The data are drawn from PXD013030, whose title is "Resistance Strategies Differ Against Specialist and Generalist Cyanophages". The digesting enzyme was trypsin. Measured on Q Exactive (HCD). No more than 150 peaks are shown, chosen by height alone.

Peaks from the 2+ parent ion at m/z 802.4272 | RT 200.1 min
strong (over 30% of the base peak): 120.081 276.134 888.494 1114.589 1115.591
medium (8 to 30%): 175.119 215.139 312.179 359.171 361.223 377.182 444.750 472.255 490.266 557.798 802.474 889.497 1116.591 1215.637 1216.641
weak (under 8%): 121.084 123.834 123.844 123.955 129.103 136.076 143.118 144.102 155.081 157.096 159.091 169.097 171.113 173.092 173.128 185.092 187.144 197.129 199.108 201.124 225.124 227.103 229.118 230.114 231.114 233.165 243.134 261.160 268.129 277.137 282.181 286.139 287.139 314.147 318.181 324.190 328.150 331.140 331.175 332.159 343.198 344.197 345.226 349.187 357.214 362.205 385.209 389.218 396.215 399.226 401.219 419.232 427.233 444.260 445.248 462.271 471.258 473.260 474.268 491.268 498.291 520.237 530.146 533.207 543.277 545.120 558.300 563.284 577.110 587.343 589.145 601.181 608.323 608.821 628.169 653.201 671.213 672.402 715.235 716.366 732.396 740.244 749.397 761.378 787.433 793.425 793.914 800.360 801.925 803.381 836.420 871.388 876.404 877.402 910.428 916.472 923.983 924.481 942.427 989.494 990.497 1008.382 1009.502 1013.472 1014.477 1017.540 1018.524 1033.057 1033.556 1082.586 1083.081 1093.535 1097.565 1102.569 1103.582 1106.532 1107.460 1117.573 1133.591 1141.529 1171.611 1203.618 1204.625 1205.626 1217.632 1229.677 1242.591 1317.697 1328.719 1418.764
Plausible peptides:
1. AGFITPEPGFLEGLR, 0.50
2. AGFITPEPGFLEGIR, 0.50
What each peak is (top candidate): imm. F = 120.081 | imm. F+i = 121.084 | internal GL-28 = 143.118 | internal PG = 155.081 | internal GL = 171.113 | y1 = 175.119 | internal IT-28 = 187.144 | internal IT-18 = 197.129 | internal TP = 199.108 | internal IT = 215.139 | internal LE-18 = 225.124 | internal PE = 227.103 | internal FI-28 = 233.165 | internal LE = 243.134 | internal FI = 261.160 | b3 = 276.134 | b3+i = 277.137 | internal GFI = 318.181 | internal TPE = 328.150 | internal FIT-18 = 344.197 | y3 = 345.226 | a4 = 361.223 | internal FIT = 362.205 | b4 = 389.218 | internal GFIT = 419.232 | y8^2 = 444.750 | y8^2+i = 445.248 | a5 = 462.271 | b5-18 = 472.255 | b5-18+i = 473.260 | y4 = 474.268 | b5 = 490.266 | b5+i = 491.268 | y10^2 = 557.798 | y10^2+i = 558.300 | y11^2 = 608.323 | y11^2+i = 608.821 | b7 = 716.366 | precursor-18^2 = 793.425 | precursor-17^2 = 793.914 | y8 = 888.494 | y8+i = 889.497 | y10-17 = 1097.565 | y10 = 1114.589 | y10+i = 1115.591 | y10+2i = 1116.591 | y11 = 1215.637 | y11+i = 1216.641 | y11+2i = 1217.632 | y12 = 1328.719